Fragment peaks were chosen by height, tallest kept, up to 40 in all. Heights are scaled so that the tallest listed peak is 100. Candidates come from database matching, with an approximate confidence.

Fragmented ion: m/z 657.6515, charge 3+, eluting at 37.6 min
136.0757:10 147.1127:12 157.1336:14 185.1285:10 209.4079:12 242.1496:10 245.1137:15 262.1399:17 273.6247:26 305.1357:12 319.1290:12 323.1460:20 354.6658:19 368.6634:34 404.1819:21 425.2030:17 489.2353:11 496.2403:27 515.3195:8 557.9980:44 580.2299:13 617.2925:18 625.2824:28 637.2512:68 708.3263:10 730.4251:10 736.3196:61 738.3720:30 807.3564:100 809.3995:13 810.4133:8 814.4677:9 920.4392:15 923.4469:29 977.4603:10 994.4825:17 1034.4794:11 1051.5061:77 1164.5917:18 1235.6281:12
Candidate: HANPC[Carbamidomethyl]GVALGANALEAYDK
Confidence in the match: 0.99
Formula: C84H131N25O28S
Intensity explained: 85%
Cleavages seen: 15 of 18
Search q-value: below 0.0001
Measured neutral mass: 1969.933 Da
Labelled peaks:
136.0757 10 Y immonium
147.1127 12 y1
157.1336 14 int(AL-CO)
185.1285 10 int(AL)
209.4079 12 none
242.1496 10 int(ALG)
245.1137 15 y2-NH3
262.1399 17 y2
273.6247 26 none
305.1357 12 b3-H2O
319.1290 12 b6^2
323.1460 20 b3
354.6658 19 none
368.6634 34 b7^2
404.1819 21 b8^2
425.2030 17 y3
489.2353 11 b10^2
496.2403 27 y4
515.3195 8 none
557.9980 44 none
580.2299 13 b5
617.2925 18 b13^2
625.2824 28 y5
637.2512 68 b6
708.3263 10 a7
730.4251 10 none
736.3196 61 b7
738.3720 30 y6
807.3564 100 b8
809.3995 13 y7
810.4133 8 none
814.4677 9 none
920.4392 15 b9
923.4469 29 y8
977.4603 10 b10
994.4825 17 y9
1034.4794 11 y10-NH3
1051.5061 77 y10
1164.5917 18 y11
1235.6281 12 y12

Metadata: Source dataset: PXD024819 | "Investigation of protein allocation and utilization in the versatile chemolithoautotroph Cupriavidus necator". The material is from Cupriavidus necator H16. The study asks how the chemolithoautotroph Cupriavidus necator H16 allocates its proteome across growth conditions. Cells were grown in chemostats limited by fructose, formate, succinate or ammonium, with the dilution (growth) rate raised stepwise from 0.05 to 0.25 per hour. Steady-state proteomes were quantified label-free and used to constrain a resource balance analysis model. The sample: strain: H16 (DSM 428); genome: GCA_000009285.2; material: whole cells; setting: chemostat steady state; medium: minimal medium, ammonium limitation (fructose carbon source); dilution rate: 0.20 per hour. Protease for the digest: trypsin. Fragmentation: HCD; instrument: Q Exactive HF.